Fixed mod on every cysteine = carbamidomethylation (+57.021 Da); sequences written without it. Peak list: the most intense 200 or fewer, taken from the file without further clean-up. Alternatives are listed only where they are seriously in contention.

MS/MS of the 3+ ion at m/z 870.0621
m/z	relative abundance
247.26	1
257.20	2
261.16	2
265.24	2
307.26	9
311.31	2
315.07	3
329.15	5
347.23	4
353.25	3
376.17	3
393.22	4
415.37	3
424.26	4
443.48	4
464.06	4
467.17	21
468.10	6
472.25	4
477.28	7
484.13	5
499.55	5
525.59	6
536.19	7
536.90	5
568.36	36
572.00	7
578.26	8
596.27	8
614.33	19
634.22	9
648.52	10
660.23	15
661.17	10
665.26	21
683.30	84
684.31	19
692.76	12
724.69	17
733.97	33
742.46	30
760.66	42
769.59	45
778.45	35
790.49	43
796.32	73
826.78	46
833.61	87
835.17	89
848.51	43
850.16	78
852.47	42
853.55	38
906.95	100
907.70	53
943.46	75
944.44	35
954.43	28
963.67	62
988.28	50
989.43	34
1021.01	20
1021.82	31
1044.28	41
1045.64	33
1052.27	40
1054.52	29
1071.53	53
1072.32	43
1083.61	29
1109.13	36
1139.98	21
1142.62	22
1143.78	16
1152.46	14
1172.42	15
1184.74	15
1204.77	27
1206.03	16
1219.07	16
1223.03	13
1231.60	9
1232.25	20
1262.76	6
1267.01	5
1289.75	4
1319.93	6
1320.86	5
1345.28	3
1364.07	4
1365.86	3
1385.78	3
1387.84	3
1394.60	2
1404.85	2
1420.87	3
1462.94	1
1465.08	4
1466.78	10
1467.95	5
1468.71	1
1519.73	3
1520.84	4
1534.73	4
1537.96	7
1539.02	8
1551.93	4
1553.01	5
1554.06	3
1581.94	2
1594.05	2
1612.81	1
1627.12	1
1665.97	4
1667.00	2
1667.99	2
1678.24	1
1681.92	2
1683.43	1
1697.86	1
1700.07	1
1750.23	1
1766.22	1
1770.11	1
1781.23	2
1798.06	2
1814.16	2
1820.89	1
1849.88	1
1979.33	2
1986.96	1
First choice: ATAEQLKTVM(+15.99)DDFAQFLDTCCK, 99%
PTMs: oxidation on M10; Elemental formula: C110H174N28O39S3; Monoisotopic mass: 2607.1655 Da; Precursor mass error: -0.4 ppm; Explained intensity: 46%; Bond coverage: 14 of 21; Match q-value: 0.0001; Precursor neutral mass: 2607.164 Da; Order not shown by the fragments: A1-L6, T8-M10
Identified fragments: b16^2 = 906.95; b15^2 = 833.61; y5 = 683.30; y7 = 943.46; y6 = 796.32; b17^2 = 963.67; y8 = 1071.53; b14^2 = 769.59; y12^2 = 760.66; y4 = 568.36; y7+i = 944.44; b13^2 = 733.97; b7 = 742.46; y17^2 or y8-17 = 1054.52; b17-18^2 = 954.43; b11 = 1204.77; y9 = 1142.62; y3 = 467.17; y5-18 = 665.26; b18^2 = 1021.01; y5+i = 684.31; b6 = 614.33; y9+i = 1143.78; b13 = 1466.78; b21^2 = 1231.60; y2 = 307.26; b6-18 = 596.27; y9^2 = 572.00; y3+i = 468.10; b13+i = 1467.95; b14-17 = 1520.84; b15 = 1665.97; y10 = 1289.75; b15+i = 1667.00

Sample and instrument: For digestion, trypsin was used. The fragment scans are low resolution (about ±0.5 m/z).